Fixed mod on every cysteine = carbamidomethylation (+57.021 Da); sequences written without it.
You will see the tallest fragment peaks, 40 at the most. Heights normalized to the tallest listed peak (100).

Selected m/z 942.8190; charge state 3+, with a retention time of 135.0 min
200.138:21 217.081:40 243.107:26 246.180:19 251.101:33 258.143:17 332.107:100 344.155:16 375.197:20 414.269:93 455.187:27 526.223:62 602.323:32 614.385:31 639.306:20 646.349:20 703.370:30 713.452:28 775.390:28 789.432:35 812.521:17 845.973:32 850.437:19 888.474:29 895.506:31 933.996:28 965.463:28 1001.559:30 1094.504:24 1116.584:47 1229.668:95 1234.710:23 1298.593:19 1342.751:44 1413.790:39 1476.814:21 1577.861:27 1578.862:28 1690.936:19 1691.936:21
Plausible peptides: {"SEDYGESGLVVLTNQGDLHVVSLPAVK": 0.90}
Mods: none | Chemical formula: C124H200N32O43 | Precursor error: -3.4 ppm | Bond coverage: 12 of 26 | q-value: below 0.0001 | Protein match: LLGL scribble cell polarity complex component 2 (LLGL2, A0A671VEE8) | Taxon: Sparus aurata | Precursor neutral mass: 2825.435 Da | Stretches of unproven order: S1-E2, Y4-V10, N14-Q15, G16-H19, S22-L23, P24-A25, V26-K27
Labelled peaks: 246.18 y2, 414.27 y4, 614.39 y6, 713.45 y7, 812.52 y8, 1234.71 y12, 1476.81 y14, 1577.86 y15, 789.43 y15++, 1690.94 y16, 845.97 y16++, 895.51 y17++, 217.08 b2, 332.11 b3, 258.14 int. SGL, 1578.86 y15 M+1, 1691.94 y16 M+1
Likely co-fragmented peptide: QNTQAILDLLEQSGQVK [z=2] - 243.11 b2, 344.16 b3, 646.35 y6, 775.39 y7, 888.47 y8, 1001.56 y9, 1116.58 y10, 1229.67 y11, 1342.75 y12, 1413.79 y13

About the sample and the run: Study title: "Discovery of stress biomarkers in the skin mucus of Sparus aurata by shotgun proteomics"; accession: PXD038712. In terms of species, the sample is from Sparus aurata. Experimental condition: material: skin mucus; treatment: hypoxia. Protease used: trypsin. Data were collected on Q Exactive.